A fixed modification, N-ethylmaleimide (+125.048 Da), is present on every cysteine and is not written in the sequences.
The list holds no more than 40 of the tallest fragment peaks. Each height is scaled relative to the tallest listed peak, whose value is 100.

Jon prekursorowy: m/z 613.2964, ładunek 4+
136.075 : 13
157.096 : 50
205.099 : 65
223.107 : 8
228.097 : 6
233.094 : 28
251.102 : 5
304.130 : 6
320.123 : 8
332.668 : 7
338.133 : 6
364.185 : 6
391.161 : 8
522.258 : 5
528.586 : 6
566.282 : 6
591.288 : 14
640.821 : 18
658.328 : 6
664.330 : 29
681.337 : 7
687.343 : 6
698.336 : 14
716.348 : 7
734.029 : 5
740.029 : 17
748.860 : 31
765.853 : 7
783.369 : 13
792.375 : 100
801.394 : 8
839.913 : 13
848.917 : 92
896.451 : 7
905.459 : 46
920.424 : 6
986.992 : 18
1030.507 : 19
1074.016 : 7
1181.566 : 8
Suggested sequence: TMASSYLLSTDVGHSVHPGFTDK (prob. 99%)
Modifications: none | Monoisotopic mass: 2449.1584 Da | Precursor mass error: -0.8 ppm | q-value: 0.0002
Assigned peaks:
664.330 y6
332.668 y6++
801.394 y7
1181.566 y11
591.288 y11++
640.821 y12++
698.336 y13++
748.860 y14++
792.375 y15++
528.586 y15+++
848.917 y16++
566.282 y16+++
905.459 y17++
986.992 y18++
658.328 y18+++
1030.507 y19++
687.343 y19+++
1074.016 y20++
716.348 y20+++
740.029 y21+++
233.094 b2
304.130 b3
391.161 b4
783.369 y7-H2O
839.913 y16-H2O++
896.451 y17-H2O++
205.099 a2
157.096 internal VG
223.107 internal SY-CO
251.102 internal SY
320.123 internal SSY-H2O
338.133 internal SSY
364.185 internal SYL
136.075 imm(Y)

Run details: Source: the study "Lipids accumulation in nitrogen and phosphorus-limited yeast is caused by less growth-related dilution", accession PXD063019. Organisms in this study: Yarrowia lipolytica and Rhodotorula toruloides. Proteins were proteolysed with trypsin. Method used for fragmentation: HCD.